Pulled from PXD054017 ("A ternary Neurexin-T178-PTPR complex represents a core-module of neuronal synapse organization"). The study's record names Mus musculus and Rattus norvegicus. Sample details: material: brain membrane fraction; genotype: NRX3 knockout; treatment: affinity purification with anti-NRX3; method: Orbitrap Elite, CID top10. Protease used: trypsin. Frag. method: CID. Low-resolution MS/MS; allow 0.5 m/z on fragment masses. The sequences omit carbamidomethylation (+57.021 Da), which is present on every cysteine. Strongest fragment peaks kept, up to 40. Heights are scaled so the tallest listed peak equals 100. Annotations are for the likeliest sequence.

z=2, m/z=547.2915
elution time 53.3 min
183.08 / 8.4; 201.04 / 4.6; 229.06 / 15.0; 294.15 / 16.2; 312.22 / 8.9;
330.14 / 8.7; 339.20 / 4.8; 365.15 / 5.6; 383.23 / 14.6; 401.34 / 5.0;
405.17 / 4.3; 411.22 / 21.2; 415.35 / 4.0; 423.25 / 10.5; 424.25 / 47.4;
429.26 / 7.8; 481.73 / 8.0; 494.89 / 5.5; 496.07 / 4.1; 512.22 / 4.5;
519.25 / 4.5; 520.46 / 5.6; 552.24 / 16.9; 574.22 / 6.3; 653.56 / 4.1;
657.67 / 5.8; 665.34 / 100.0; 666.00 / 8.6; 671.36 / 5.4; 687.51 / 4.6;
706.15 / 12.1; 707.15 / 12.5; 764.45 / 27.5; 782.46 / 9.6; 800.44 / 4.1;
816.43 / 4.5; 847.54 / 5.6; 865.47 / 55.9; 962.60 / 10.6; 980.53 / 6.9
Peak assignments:
m/z 201.04: a2
m/z 229.06: b2
m/z 294.15: y2
m/z 312.22: b3-18
m/z 330.14: b3
m/z 405.17: y3-18
m/z 411.22: b4-18
m/z 423.25: y3
m/z 424.25: y7-18(2+)
m/z 429.26: b4
m/z 481.73: y8-18(2+)
m/z 552.24: y4
m/z 665.34: y5
m/z 671.36: b6
m/z 764.45: y6
m/z 782.46: b7-18
m/z 800.44: b7
m/z 847.54: y7-18
m/z 865.47: y7
m/z 980.53: y8
Shortlist: {"LDTVLEEFK": "99%"}
PTMs: none
Bond coverage: 7 of 8
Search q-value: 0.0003
Residues whose order the peaks leave open: F8-K9